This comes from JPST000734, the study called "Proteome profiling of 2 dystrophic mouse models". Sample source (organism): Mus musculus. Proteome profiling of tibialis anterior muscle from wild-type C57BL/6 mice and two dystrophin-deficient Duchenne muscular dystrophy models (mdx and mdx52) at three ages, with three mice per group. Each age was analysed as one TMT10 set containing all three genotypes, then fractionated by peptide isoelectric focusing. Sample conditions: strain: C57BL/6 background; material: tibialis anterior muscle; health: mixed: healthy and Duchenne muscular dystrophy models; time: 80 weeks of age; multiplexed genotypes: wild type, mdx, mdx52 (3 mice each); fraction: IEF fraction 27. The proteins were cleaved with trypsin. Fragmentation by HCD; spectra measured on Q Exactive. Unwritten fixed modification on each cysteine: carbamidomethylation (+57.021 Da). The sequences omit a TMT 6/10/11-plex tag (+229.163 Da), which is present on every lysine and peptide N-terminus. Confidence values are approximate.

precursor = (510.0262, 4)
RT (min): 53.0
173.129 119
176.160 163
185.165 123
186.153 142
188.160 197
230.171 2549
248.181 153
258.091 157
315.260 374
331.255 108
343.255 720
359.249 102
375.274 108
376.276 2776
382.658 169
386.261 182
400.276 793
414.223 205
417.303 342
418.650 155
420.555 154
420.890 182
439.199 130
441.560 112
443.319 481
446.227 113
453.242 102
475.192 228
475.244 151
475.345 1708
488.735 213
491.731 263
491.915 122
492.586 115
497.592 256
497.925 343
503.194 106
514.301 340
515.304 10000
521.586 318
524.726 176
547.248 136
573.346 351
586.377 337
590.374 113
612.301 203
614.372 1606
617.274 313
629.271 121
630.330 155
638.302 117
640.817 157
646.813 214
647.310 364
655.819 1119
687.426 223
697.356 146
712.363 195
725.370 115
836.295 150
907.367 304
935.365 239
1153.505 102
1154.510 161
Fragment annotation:
230.171  whole tag
258.091  internal PC
315.260  a1
343.255  b1
359.249  y1-NH3
376.276  y1
400.276  b2
475.345  y2
491.731  y6^2
515.304  b3
547.248  y7-NH3^2
586.377  a4
612.301  y8^2
614.372  b4
646.813  y9-H2O^2
647.310  y9-NH3^2
655.819  y9^2
712.363  y10^2
725.370  y4
Proposed peptides:
1. LGDVISIQPCPDVK with a calcium ion in place of two protons (+37.947 Da) (unlocalised) (prob. 90%)
Protein: Transitional endoplasmic reticulum ATPase (Vcp, Q01853) | Residues: 96-109 | Organism: Mus musculus | Observed mass: 2036.076 Da